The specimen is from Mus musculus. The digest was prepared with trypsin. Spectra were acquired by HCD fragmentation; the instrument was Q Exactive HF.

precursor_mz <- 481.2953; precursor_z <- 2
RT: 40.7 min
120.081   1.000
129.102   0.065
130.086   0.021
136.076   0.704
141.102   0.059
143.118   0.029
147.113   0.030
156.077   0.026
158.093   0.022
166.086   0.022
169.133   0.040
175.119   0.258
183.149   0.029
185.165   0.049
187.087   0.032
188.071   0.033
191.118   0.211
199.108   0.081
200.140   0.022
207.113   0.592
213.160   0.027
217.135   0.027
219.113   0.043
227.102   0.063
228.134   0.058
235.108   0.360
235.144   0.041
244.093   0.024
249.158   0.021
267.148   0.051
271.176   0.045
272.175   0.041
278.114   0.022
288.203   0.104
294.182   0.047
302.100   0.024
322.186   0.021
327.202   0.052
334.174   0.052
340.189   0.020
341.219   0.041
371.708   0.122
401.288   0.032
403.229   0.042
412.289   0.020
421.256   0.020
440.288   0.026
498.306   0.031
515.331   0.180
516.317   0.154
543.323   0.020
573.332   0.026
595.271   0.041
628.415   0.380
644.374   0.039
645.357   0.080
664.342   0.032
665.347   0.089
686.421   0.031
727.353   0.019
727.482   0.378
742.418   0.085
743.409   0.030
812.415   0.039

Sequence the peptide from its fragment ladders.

In neutral form, the 2+ precursor at m/z 481.2953 has a mass of 960.576 Da.

y ladder, starting at 19.018 for water plus a proton, read from the C-terminus:
y1 175.119: +156.101 = R
y2 288.203: +113.084 = L/I
y3 401.288: +113.085 = L/I
y4 515.331: +114.043 = N
y5 628.415: +113.084 = L/I
y6 727.482: +99.067 = V
Intact peptide (MH+) less the final y ion: 234.10 = a mass that would fit A + Y, or F + S, or H + P

Start at 1.007 (a proton) and follow the b series from the N-terminus:
b2 235.108: +234.101 = a mass that would fit A + Y, or F + S, or H + P
b3 334.174: +99.066 = V

From these steps alone: (234.101 Da)VLNLLR. Mass does not tell L from I, so L stands for either.

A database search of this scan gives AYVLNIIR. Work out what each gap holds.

AY accounts for the 234.101 gap (calc. 234.100).
Calculated mass 960.576 Da; observed 960.576 Da.

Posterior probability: 99%
Annotation: Y immonium = 136.076 | y1-17 = 158.093 | y1 = 175.119 | internal VL-28 = 185.165 | internal LN-28 = 200.140 | a2 = 207.113 | internal VL = 213.160 | internal LN = 228.134 | b2 = 235.108 | y2-17 = 271.176 | y2 = 288.203 | internal VLN = 327.202 | b3 = 334.174 | internal LNI = 341.219 | y3 = 401.288 | internal VLNI = 440.288 | y4-17 = 498.306 | y4 = 515.331 | y5 = 628.415 | y6 = 727.482